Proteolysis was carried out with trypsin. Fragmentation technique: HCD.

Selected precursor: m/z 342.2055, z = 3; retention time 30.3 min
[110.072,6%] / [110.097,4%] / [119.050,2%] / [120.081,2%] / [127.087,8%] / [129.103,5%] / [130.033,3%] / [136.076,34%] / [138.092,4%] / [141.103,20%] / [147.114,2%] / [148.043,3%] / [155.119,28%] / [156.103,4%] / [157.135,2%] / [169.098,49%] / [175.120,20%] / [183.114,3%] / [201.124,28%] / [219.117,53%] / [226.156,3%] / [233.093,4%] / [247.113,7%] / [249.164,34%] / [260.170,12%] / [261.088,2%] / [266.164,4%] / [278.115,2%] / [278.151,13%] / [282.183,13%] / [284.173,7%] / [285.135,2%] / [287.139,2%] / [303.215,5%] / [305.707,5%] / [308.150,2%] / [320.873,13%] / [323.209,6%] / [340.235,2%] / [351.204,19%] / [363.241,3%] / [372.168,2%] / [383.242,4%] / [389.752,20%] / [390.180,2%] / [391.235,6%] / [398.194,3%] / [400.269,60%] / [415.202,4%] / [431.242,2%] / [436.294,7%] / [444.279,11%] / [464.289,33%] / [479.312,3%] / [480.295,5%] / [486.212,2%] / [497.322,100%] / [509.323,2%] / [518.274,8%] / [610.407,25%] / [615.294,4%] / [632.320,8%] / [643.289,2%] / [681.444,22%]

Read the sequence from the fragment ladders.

The 3+ precursor at m/z 342.2055 corresponds to a neutral mass of 1023.595 Da.

Stepping through the y ions from the C-terminus, beginning from water plus a proton (19.018):
y1 175.120: +156.102 = R
y2 303.215: +128.095 = K
y3 400.269: +97.054 = P
y4 497.322: +97.053 = P
y5 610.407: +113.085 = L/I
y6 681.444: +71.037 = A
What remains between the final y ion and the whole peptide (MH+)? 343.16 = residues not identified by this step

b series read N-terminus first; origin at a proton (1.007):
b2 247.113: +246.106 = a gap that may be M(+15.99) + V (this step gives no order)
b4 415.202: +168.089 = a gap that may be A + P (this step gives no order)

b 247.113 plus y 681.444 differs from the neutral mass plus two protons by 97.05 = P

So far the sequence reads [gap 246.106]PALPPKR, with masses in place of the unread parts. L is written for L/I.

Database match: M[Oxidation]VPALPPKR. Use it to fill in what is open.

The gap of 246.106 is M[Oxidation]V, calculated 246.104.
The peptide's calculated mass is 1023.590 Da.

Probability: 0.99
Annotated peaks: int. PA-CO (141.103), int. PA (169.098), y1 (175.120), b2-CH4SO (183.114), a2 (219.117), int. PK (226.156), b2 (247.113), y4++ (249.164), y7+++ (260.170), int. PAL (282.183), y2 (303.215), y5++ (305.707), prec-CH4SO+++ (320.873), int. PPK (323.209), b4-CH4SO (351.204), y3-NH3 (383.242), y7++ (389.752), y3 (400.269), b4 (415.202), int. LPPK (436.294), b5-CH4SO (464.289), y4-H2O (479.312), y4-NH3 (480.295), y4 (497.322), y5 (610.407), y6 (681.444)